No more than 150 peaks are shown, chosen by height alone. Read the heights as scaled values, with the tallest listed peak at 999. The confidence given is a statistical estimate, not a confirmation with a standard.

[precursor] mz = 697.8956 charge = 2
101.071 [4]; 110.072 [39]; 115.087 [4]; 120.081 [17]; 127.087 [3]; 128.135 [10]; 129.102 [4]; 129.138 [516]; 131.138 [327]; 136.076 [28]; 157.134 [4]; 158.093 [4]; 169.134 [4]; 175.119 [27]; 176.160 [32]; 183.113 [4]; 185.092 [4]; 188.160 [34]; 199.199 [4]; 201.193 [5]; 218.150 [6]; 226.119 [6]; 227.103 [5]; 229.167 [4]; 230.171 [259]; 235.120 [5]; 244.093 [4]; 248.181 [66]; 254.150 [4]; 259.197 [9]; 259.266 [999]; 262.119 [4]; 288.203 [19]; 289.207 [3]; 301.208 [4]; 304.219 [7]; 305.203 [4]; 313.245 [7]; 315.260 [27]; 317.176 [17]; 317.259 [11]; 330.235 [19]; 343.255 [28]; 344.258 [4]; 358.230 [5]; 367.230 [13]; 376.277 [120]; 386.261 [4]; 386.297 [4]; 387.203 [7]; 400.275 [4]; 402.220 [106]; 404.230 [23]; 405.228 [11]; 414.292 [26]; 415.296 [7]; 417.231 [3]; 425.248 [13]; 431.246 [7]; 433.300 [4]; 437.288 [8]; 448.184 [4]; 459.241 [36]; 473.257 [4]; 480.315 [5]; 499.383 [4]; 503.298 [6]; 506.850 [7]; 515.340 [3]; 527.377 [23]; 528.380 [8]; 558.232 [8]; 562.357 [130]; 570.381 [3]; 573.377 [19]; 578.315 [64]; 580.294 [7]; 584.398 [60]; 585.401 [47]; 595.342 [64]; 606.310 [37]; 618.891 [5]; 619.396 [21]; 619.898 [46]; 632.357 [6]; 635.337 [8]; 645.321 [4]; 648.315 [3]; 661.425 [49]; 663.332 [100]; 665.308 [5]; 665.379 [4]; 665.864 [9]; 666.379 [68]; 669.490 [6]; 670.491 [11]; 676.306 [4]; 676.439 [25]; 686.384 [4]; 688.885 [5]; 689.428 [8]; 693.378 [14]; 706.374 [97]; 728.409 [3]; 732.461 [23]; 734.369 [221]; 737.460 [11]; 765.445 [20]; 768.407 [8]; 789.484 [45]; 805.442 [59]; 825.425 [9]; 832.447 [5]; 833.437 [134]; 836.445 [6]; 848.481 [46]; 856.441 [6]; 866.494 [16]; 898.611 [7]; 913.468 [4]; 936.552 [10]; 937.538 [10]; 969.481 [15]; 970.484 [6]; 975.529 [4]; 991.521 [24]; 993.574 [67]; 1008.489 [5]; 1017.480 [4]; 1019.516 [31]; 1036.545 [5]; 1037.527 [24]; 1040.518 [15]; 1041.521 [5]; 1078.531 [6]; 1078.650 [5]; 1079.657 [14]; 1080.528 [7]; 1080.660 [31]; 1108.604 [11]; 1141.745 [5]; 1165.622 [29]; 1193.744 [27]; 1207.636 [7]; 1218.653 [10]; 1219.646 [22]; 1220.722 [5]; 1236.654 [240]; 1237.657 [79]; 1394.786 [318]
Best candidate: [TMT6plex]-GDGFGAVWK[TMT6plex] (firm, 99%)
Mods: a TMT 6/10/11-plex tag on the N-terminus and a TMT 6/10/11-plex tag on K9
Calculated mass: 1393.7760 Da
Explained intensity: 50%
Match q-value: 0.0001
Organism: Bacillus subtilis
Residues whose order the peaks leave open: none
Fragment ions: Imm-F = 120.081 | tag reporter = 128.135 | tag reporter = 129.138 | tag reporter = 131.138 | cleaved tag = 230.171 | a1 = 259.197 | internal GFG = 262.119 | y1 = 376.277 | b2 = 402.220 | a3 = 431.246 | b3 = 459.241 | y2 = 562.357 | a4 = 578.315 | b4 = 606.310 | a5 = 635.337 | b5-H2O = 645.321 | y3 = 661.425 | b5 = 663.332 | precursor-H2O 2+ = 688.885 | a6 = 706.374 | y4 = 732.461 | b6 = 734.369 | y5 = 789.484 | a7 = 805.442 | b7 = 833.437 | y6 = 936.552 | a8 = 991.521 | y7 = 993.574 | b8 = 1019.516 | y8 = 1108.604 | precursor = 1394.786

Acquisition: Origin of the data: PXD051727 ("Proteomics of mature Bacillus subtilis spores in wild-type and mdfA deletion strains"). The sample was sourced from Bacillus subtilis PY79. The sample: strain: PY79; material: mature spores; extract: high pH reversed-phase peptide fraction; fraction: 5. For digestion, trypsin was used. The instrument was Orbitrap Fusion.